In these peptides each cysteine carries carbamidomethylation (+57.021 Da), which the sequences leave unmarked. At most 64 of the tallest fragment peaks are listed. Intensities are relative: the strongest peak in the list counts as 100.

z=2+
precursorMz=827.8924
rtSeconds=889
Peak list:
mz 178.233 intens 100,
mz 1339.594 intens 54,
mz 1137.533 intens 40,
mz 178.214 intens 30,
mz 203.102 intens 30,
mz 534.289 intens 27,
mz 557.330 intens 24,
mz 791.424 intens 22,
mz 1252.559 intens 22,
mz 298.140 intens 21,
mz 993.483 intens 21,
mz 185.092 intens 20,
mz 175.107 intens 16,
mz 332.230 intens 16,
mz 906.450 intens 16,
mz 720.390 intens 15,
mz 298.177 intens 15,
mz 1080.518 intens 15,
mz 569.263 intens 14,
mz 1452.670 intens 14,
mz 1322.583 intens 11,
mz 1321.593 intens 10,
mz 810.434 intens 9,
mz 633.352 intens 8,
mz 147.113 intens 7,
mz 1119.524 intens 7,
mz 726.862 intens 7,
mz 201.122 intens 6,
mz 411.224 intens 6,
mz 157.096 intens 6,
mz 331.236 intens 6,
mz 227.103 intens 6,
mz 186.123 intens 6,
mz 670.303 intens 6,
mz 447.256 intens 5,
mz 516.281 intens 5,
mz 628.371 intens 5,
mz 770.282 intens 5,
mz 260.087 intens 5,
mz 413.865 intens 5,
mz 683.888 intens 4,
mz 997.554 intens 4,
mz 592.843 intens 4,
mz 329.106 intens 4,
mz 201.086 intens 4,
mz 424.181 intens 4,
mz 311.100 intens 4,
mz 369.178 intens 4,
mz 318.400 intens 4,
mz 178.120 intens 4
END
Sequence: TTISDGSSDASVSDGKK
Estimated confidence: 99%
Mods: none
Intensity explained: 62%
Backbone bonds with an ion: 14 of 16
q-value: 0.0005
Observed mass: 1653.770 Da
Residues the ladder does not order: G15-K16
Identified fragments: y1 147.113; y3 332.230; y4 447.256; y5 534.289; y6 633.352; y7 720.390; y8 791.424; y9 906.450; y10 993.483; y11 1080.518; y12 1137.533; y12^2 569.263; y13 1252.559; y14 1339.594; y14^2 670.303; y15 1452.670; b2 203.102; y5-H2O 516.281; y12-H2O 1119.524; y14-H2O 1321.593; y14-NH3 1322.583; b2-H2O 185.092; b3-H2O 298.177; a2 175.107; int(GK) 186.123; int(IS) 201.122; int(SDG) 260.087

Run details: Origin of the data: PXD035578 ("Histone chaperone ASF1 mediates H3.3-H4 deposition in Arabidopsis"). The sample was taken from Arabidopsis thaliana. The sample: strain: Col-0; method: IP-MS, 140 min gradient, Orbitrap. Enzymatic digestion was performed using trypsin. Fragmentation: HCD.